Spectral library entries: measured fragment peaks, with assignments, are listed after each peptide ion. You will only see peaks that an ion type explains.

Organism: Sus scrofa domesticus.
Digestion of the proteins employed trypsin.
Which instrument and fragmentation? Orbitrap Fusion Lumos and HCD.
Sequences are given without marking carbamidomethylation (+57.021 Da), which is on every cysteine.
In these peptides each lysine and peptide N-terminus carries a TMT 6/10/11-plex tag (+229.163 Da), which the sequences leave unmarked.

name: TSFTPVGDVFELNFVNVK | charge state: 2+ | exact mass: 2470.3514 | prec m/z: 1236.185
mz:120.081 ab:17 imm(F)
mz:230.170 ab:100 cleaved tag
mz:303.222 ab:16 a1
mz:331.217 ab:39 b1
mz:369.177 ab:30 internal PVGD
mz:376.276 ab:15 y1
mz:390.255 ab:16 a2
mz:400.240 ab:8 b2-H2O
mz:418.250 ab:31 b2
mz:468.244 ab:6 internal PVGDV
mz:475.344 ab:4 y2
mz:537.323 ab:26 a3
mz:547.307 ab:5 b3-H2O
mz:565.318 ab:20 b3
mz:589.389 ab:5 y3
mz:638.371 ab:16 a4
mz:648.354 ab:8 b4-H2O
mz:666.365 ab:26 b4
mz:688.456 ab:5 y4
mz:1034.534 ab:16 b8
Confidence in the match: almost certain, 99%

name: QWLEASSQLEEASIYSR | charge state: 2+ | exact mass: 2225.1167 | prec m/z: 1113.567
mz:136.075 ab:11 imm(Y)
mz:159.091 ab:9 imm(W)
mz:173.128 ab:5 internal SI-CO
mz:175.118 ab:27 y1
mz:201.087 ab:5 internal EA
mz:201.123 ab:6 internal SI
mz:216.097 ab:9 internal SQ
mz:230.170 ab:100 cleaved tag
mz:243.133 ab:10 internal LE
mz:245.124 ab:7 y2-NH3
mz:259.092 ab:7 internal EE
mz:262.150 ab:6 y2
mz:330.233 ab:41 a1
mz:358.228 ab:75 b1
mz:408.187 ab:11 y3-NH3
mz:425.214 ab:12 y3
mz:516.313 ab:16 a2
mz:544.308 ab:41 b2
mz:625.328 ab:7 y5
mz:629.397 ab:7 a3
mz:657.392 ab:22 b3
mz:696.365 ab:23 y6
mz:758.440 ab:7 a4
mz:786.434 ab:36 b4
mz:825.407 ab:11 y7
mz:857.471 ab:19 b5
mz:944.502 ab:9 b6
mz:954.449 ab:5 y8
mz:1013.524 ab:9 b7-H2O
mz:1141.584 ab:5 b8-H2O
mz:1159.588 ab:9 b8
mz:1282.624 ab:8 y11
mz:1440.687 ab:7 y13
mz:1682.813 ab:9 y15
mz:1868.892 ab:6 y16
Confidence in the match: almost certain, 99%

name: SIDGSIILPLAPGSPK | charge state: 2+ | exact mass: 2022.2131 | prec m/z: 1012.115
mz:155.081 ab:5 internal PG
mz:183.149 ab:9 internal LP-CO
mz:211.144 ab:10 internal LP
mz:226.118 ab:4 internal APG
mz:230.170 ab:100 cleaved tag
mz:242.113 ab:5 internal PGS
mz:282.181 ab:5 internal PLA
mz:289.207 ab:5 a1
mz:317.202 ab:17 b1
mz:376.276 ab:26 y1
mz:402.291 ab:5 a2
mz:430.286 ab:13 b2
mz:473.328 ab:44 y2
mz:542.352 ab:3 y3-H2O
mz:545.313 ab:31 b3
mz:560.361 ab:5 y3
mz:602.335 ab:12 b4
mz:617.381 ab:6 y4
mz:661.371 ab:22 a5
mz:671.357 ab:9 b5-H2O
mz:689.366 ab:53 b5
mz:714.434 ab:34 y5
mz:774.455 ab:18 a6
mz:784.440 ab:10 b6-H2O
mz:785.471 ab:5 y6
mz:802.450 ab:33 b6
mz:887.540 ab:5 a7
mz:915.534 ab:23 b7
mz:995.608 ab:5 y8
mz:1028.620 ab:6 b8
Confidence in the match: almost certain, 99%